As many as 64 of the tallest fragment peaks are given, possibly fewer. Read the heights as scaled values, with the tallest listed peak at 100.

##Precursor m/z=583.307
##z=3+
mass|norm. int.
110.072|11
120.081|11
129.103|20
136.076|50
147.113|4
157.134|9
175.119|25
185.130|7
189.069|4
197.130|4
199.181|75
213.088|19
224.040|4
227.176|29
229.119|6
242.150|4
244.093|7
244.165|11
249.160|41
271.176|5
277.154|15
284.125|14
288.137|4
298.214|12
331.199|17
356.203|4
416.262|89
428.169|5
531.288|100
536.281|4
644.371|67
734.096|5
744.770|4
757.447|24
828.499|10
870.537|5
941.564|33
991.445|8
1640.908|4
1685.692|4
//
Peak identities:
mz,ion
136.076,immonium Y
157.134,int(AL-CO)
175.119,y1
185.130,int(AL)
189.069,int(MG)
199.181,int(LI-CO)
213.088,int(PD)
227.176,int(LI)
229.119,int(ID)
242.150,int(GAI)
244.093,int(DGA)
249.160,a2
271.176,y2-NH3
277.154,b2
284.125,int(PDA)
288.137,int(MGV)
298.214,int(ALI)
416.262,y4
531.288,y5
644.371,y6
828.499,y8
Top hit: YLMGVGSPDALIDGAIR
Conf.: high, 90%
Modifications: none
Formula: C77H126N20O24S
Calculated mass: 1746.8975 Da
Explained intensity: 77%
Backbone bonds with an ion: 6 of 16
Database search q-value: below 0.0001
Protein: Queuine tRNA-ribosyltransferase (tgt, O32053)
Location: 248-264
Neutral mass: 1746.899 Da
Residues whose order the peaks leave open: Y1-L2, M3-D9, A10-L11, G14-I16

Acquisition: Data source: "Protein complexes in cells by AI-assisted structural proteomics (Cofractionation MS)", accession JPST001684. The sample was sourced from Bacillus subtilis subsp. subtilis str. 168. The sample: strain: 168. For digestion, trypsin was used. Mass spectrometer: Q Exactive.